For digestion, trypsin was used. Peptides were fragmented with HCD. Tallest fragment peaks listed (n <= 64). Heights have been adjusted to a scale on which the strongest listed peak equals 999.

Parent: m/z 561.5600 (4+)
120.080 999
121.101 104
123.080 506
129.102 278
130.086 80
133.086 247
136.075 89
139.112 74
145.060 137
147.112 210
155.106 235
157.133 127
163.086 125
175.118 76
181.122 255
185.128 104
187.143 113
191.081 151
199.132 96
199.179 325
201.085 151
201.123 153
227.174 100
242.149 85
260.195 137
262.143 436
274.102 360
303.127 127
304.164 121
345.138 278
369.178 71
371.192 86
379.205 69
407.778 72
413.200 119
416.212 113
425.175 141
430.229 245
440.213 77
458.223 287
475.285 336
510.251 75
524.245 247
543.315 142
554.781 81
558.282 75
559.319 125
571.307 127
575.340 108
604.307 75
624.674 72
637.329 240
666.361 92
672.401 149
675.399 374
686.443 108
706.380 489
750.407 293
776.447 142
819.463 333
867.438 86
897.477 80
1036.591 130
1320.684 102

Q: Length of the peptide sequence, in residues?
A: Residue count: 21.

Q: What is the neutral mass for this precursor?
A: Taking the proton mass 1.00728 off the m/z and then multiplying by 4 gives 2242.211 Da.

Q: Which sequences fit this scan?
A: SGEALLLDTAHVLFTLSSQIK
Posterior probability: 0.99

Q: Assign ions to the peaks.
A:
120.080 → Imm-F
129.102 → y(1)-H2O
130.086 → y(1)-NH3
145.060 → b(2)
147.112 → y(1)
260.195 → y(2)
274.102 → b(3)
303.127 → int SSQ
345.138 → b(4)
371.192 → int GEAL
416.212 → int LSSQ
425.175 → int DTAH
430.229 → a(5)
440.213 → b(5)-H2O
458.223 → b(5)
475.285 → y(4)
554.781 → b(11)²⁺
571.307 → b(6)
675.399 → y(6)
776.447 → y(7)
1036.591 → y(9)

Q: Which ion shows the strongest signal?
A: The ion observed at m/z 120.080 is Imm-F. It represents the immonium ion of phenylalanine.